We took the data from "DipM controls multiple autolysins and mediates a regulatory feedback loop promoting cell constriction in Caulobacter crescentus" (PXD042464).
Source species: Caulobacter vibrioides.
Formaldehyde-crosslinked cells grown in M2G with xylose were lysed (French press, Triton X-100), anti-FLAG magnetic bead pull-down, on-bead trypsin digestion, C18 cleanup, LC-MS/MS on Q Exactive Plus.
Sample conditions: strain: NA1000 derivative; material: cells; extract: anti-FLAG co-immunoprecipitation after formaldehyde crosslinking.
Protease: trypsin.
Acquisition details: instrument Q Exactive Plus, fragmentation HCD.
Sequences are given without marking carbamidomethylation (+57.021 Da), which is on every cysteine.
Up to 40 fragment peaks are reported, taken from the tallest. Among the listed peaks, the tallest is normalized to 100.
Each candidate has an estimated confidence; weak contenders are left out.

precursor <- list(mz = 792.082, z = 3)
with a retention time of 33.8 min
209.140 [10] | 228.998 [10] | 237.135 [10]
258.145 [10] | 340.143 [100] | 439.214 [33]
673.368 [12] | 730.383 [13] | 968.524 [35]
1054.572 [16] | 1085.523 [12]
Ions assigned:
* 340.143 = b3
* 968.524 = y19 2+
* 439.214 = b4
* 1054.572 = y10
* 730.383 = y7
* 673.368 = y6
* 237.135 = internal HV
* 258.145 = y2-NH3
* 209.140 = internal HV-CO
Assignment: MAHVPEGGSLVKNPVQGPPGFQK, 0.60
Observed mass: 2373.224 Da